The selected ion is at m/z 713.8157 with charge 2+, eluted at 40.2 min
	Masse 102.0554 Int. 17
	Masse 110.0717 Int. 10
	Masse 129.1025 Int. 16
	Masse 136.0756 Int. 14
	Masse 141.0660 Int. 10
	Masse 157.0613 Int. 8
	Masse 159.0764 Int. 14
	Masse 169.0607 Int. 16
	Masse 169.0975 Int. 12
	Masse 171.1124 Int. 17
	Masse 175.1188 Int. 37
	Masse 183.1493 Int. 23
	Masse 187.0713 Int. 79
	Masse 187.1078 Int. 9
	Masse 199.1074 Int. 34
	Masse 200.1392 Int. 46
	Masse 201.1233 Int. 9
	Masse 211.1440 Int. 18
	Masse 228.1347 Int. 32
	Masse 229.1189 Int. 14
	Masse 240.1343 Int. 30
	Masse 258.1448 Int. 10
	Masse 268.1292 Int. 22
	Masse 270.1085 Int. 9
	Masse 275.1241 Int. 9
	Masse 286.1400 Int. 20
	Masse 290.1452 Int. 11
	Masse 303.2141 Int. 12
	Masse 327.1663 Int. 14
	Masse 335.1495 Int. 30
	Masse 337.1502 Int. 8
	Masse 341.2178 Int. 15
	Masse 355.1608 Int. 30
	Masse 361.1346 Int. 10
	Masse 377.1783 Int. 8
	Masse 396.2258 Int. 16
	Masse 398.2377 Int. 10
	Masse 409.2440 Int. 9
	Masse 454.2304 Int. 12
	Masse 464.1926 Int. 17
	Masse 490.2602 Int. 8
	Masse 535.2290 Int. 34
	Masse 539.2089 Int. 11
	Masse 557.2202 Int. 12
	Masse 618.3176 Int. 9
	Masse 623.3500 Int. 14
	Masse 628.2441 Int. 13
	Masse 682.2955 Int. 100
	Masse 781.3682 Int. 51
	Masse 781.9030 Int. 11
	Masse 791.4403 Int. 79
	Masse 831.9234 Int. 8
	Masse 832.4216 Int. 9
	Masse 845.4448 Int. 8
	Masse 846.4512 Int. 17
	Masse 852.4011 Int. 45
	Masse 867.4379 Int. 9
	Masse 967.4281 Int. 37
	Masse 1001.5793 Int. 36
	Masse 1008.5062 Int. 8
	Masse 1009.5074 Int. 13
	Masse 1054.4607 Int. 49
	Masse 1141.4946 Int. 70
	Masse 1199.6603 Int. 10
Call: EGVSSDAVFAEC[Carbamidomethyl]R (0.99)
Modified residues: carbamidomethylation on C12
Molecular formula: C58H91N17O23S
Calculated mass: 1425.6194 Da
From protein: ATPase, AAA family (MXAN_3195, Q1D7H7)
Residues: 642-654
Protein's organism: Myxococcus xanthus
Observed mass: 1425.617 Da
Order not shown by the fragments: E1-G2
Assigned peaks:
175.1188  y1
335.1495  y2
464.1926  y3
535.2290  y4
682.2955  y5
781.3682  y6
852.4011  y7
967.4281  y8
1054.4607  y9
1141.4946  y10
187.0713  b2
286.1400  b3
169.0607  b2-H2O
268.1292  b3-H2O
355.1608  b4-H2O
557.2202  b6-H2O
102.0554  a1
159.0764  a2
258.1448  a3
169.0975  int(VS-H2O)
171.1124  int(AV)
187.1078  int(VS)
361.1346  int(SSDA)
Another precursor seems to contribute: VEPTPIPAPQPGPK [z=2] - b2 229.1189, y4 398.2377, y6 623.3500, y8 791.4403, y10 1001.5793

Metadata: Organism of origin: Myxococcus xanthus DK 1622. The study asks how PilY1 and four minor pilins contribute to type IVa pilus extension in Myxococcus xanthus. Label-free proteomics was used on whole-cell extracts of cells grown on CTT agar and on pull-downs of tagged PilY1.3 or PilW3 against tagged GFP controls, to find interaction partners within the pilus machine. Recorded for this sample: strain: DK1622 derivative. The digest was prepared with trypsin. Instrument: Q Exactive.